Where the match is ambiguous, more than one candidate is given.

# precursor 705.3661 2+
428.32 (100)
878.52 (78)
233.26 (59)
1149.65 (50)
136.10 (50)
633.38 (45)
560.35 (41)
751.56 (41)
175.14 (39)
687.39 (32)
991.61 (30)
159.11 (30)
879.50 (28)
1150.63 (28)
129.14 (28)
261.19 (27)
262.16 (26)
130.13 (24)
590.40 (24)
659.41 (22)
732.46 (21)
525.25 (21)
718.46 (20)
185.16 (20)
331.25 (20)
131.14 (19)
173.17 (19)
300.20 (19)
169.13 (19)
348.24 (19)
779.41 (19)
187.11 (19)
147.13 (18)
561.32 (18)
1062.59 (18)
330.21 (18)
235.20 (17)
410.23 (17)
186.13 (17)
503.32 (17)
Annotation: 878.52 = y7; 233.26 = a2; 1149.65 = y10; 175.14 = y1; 991.61 = y8; 879.50 = y7 isotope; 1150.63 = y10 isotope; 261.19 = b2; 590.40 = y5; 718.46 = y6; 331.25 = b3-NH3; 348.24 = b3; 1062.59 = y9; 330.21 = b3-H2O
Ranked matches:
1. FLSAIC[Carbamidomethyl]QTNISR | 99%
Bonds covered: 7 of 11 | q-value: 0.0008 | Protein: Uncharacterized protein (Tb10.6k15.1120, Q38A46) | Location: 33-44 | Order not fixed by the main ion series: F1-L2, T8-S11

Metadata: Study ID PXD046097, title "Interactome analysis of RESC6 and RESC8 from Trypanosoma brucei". Sample source (organism): Trypanosoma brucei. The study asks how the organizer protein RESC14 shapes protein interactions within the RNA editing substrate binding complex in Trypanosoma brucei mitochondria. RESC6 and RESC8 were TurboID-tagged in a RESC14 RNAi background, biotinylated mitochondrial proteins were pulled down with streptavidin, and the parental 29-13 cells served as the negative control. The sample: strain: procyclic form 29-13; material: mitochondrial extract; extract: streptavidin pulldown of biotinylated proteins; genotype: RESC8-TurboID, RESC14 RNAi. Digested with trypsin. Acquisition: HCD on Orbitrap Fusion Lumos. Fragment m/z values are accurate only to about 0.5.